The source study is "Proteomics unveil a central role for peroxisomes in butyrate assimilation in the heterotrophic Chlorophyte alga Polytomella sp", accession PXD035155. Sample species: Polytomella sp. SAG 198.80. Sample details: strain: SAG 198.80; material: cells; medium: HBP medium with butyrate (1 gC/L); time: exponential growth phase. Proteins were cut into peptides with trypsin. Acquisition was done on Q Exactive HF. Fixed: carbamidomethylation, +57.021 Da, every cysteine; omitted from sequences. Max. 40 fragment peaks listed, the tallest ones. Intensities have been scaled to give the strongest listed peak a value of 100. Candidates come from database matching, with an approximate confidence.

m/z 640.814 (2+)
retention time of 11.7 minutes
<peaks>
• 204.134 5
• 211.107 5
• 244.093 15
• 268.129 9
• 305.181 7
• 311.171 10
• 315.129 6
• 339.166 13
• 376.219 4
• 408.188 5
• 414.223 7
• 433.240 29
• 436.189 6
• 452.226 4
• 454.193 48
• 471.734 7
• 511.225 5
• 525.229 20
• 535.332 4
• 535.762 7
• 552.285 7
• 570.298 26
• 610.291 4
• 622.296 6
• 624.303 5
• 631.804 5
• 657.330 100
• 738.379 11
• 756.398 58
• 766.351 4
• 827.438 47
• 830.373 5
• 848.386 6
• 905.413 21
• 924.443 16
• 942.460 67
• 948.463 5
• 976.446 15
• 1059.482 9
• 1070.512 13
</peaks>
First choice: [Gln->pyro-Glu]-QVGADAVSHGATGK (almost certain, 99%)
Formula: C53H85N17O20; Calculated mass: 1279.6157 Da; Share of listed intensity explained: 92%; Bonds covered: 11 of 13; Order taken from the database: Q1-V2, G13-K14
Explained peaks:
204.134 → y2
211.107 → b2
244.093 → internal GAD
268.129 → b3
305.181 → y3
311.171 → a4
315.129 → internal GADA
339.166 → b4
376.219 → y4
414.223 → y9^2
433.240 → y5
454.193 → b5
471.734 → y10^2
525.229 → b6
535.762 → y12^2
552.285 → y6-H2O
570.298 → y6
624.303 → b7
631.804 → precursor-H2O^2
657.330 → y7
756.398 → y8
827.438 → y9
830.373 → b9-H2O
848.386 → b9
905.413 → b10
924.443 → y10-H2O
942.460 → y10
976.446 → b11
1059.482 → b12-H2O
1070.512 → y12